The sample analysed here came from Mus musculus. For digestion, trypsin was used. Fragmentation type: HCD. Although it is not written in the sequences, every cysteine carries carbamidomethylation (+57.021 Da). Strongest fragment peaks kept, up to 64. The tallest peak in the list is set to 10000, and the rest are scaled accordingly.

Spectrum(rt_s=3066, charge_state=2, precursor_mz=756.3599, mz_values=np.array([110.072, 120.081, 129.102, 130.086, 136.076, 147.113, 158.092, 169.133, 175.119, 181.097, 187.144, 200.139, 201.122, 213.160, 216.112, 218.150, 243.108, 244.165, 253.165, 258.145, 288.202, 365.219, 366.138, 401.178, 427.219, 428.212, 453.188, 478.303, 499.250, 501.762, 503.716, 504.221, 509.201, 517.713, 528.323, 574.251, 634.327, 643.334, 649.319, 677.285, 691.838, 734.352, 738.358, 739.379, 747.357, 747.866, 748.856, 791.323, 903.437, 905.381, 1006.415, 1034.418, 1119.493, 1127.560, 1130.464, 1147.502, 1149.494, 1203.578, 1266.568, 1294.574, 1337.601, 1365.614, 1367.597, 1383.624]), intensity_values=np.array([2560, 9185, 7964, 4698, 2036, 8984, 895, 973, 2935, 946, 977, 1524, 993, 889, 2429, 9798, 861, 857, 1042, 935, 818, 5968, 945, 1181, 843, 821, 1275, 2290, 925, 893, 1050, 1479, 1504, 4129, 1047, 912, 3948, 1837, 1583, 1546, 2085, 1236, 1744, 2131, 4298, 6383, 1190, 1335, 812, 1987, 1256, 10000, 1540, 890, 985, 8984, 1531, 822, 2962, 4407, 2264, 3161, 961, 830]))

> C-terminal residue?
Lysine (K)

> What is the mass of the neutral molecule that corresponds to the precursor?
M = (m/z − 1.00728) × 2 = 1510.705 Da.

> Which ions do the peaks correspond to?
  147.113 y1
  218.150 y2
  365.219 y3
  478.303 y4
  634.327 y10^2+
  691.838 y11^2+
  401.178 b3
  677.285 b5
  905.381 b7
  453.188 b7^2+
  1034.418 b8
  517.713 b8^2+
  1147.502 b9
  574.251 b9^2+
  1294.574 b10
  1365.614 b11
  129.102 y1-18
  130.086 y1-17
  200.139 y2-18
  201.122 y2-17
  509.201 b8-17^2+
  1130.464 b9-17
  1266.568 a10
  747.357 p-18^2+
  120.081 immonium F
  747.866 p-18^2+ M+1

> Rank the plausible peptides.
EDRFENNELFAK [99%]